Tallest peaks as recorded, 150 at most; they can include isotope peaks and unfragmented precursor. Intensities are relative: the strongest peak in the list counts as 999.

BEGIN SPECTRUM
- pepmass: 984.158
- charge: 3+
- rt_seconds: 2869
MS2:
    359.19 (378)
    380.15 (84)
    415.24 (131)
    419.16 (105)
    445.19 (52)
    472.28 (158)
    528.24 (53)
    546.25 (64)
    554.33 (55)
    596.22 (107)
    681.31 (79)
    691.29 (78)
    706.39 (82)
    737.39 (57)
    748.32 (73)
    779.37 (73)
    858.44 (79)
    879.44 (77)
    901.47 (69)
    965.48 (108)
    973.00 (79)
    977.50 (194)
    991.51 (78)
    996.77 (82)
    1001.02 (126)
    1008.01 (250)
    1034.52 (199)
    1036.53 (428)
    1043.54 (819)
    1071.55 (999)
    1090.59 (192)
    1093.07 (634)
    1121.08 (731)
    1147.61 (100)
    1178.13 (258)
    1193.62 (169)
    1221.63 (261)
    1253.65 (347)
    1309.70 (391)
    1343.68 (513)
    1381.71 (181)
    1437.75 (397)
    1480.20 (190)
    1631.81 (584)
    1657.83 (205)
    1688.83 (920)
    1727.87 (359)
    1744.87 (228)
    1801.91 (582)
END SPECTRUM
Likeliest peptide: none found
Measured neutral mass: 2949.452 Da

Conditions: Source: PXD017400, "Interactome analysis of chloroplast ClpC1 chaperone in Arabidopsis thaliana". The sample analysed here came from Arabidopsis thaliana. Conditions of this sample: material: rosette leaf, StrepTactin affinity eluate. Proteins were cut into peptides with trypsin. The instrument was Q Exactive.